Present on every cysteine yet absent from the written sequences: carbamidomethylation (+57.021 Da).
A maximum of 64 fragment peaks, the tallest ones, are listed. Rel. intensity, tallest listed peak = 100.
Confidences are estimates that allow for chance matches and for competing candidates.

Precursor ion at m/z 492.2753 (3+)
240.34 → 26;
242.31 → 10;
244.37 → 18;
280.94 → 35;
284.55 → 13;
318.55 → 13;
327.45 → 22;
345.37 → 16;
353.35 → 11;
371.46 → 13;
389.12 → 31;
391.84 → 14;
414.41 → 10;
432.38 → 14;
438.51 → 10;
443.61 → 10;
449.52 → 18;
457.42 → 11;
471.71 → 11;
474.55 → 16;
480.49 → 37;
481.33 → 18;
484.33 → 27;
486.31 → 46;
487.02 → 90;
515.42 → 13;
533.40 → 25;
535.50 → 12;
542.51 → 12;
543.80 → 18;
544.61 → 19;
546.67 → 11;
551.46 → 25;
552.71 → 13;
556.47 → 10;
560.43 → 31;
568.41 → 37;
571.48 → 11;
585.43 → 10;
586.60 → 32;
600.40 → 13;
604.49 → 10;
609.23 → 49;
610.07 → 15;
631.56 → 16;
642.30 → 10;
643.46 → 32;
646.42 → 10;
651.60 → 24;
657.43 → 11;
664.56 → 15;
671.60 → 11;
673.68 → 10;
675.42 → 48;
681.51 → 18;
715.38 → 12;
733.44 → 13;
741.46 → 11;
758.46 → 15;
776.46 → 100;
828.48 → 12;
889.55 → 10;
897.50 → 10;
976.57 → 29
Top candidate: EKLQSITDSKTPK, probability 0.99
Monoisotopic mass: 1473.8039 Da
Precursor error: +0.1 ppm
Cleavages seen: 9 of 12
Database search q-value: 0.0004
Stretches of unproven order: L3-Q4, S9-K10, P12-K13
Assignments: 776.46 y7, 609.23 y11 2+, 675.42 y6, 486.31 p-H2O 3+, 568.41 b5-H2O, 280.94 y5 2+, 389.12 y7 2+, 560.43 y5, 976.57 y9, 244.37 y2, 345.37 y3, 889.55 y8, 897.50 b8-H2O, 673.68 y12 2+

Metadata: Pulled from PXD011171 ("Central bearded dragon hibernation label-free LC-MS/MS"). Sample source (organism): Pogona vitticeps. Proteins were digested with trypsin. Instrument used: Orbitrap Fusion Lumos. Fragment masses are of low resolution, good to about 0.5 m/z.